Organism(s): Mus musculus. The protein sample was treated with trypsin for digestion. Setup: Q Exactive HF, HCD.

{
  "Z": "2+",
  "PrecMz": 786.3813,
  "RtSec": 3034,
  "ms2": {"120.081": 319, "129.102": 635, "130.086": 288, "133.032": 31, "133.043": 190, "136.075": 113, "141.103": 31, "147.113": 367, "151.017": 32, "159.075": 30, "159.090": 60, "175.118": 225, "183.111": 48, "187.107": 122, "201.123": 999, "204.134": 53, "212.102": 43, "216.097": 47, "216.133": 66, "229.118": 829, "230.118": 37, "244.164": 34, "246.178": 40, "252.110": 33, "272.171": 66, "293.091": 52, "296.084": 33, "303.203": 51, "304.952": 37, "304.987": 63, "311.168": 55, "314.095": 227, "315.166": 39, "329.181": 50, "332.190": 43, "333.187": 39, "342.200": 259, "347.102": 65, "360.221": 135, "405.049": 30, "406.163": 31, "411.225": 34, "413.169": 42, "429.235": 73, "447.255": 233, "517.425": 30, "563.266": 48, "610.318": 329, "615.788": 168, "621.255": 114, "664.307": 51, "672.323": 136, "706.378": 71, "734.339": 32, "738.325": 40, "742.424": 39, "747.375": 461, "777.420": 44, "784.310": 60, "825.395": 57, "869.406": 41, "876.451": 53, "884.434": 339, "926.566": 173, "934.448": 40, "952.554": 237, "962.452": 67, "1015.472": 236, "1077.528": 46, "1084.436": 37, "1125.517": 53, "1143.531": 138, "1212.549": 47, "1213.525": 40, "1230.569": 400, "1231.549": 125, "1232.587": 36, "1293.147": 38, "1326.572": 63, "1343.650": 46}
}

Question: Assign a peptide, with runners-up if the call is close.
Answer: DLLSQMHHYSGGVK (99%)

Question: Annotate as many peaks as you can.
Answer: 129.102 is y1-H2O; 130.086 is y1-NH3; 136.075 is Y immonium; 147.113 is y1; 201.123 is a2; 216.097 is int. SQ; 229.118 is b2; 246.178 is y2; 303.203 is y3; 311.168 is int. LSQ-H2O; 329.181 is int. LSQ; 342.200 is b3; 360.221 is y4; 406.163 is int. MHH; 411.225 is b4-H2O; 429.235 is b4; 447.255 is y5; 563.266 is b9++; 610.318 is y6; 615.788 is y11++; 672.323 is y12++; 747.375 is y7; 825.395 is b7; 884.434 is y8; 962.452 is b8; 1015.472 is y9; 1125.517 is b9; 1143.531 is y10; 1212.549 is b10; 1213.525 is y11-NH3; 1230.569 is y11; 1326.572 is b12; 1343.650 is y12

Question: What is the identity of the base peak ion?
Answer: The identity of the m/z 201.123 peak is a2: the first 2 residues (DL), charge 1+, minus CO.

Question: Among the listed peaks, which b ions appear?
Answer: b2, b3, b4, b7, b8, b9, b10 and b12.

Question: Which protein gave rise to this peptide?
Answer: Testis-expressed protein 10 (Tex10, Q3URQ0), residues 61 to 74.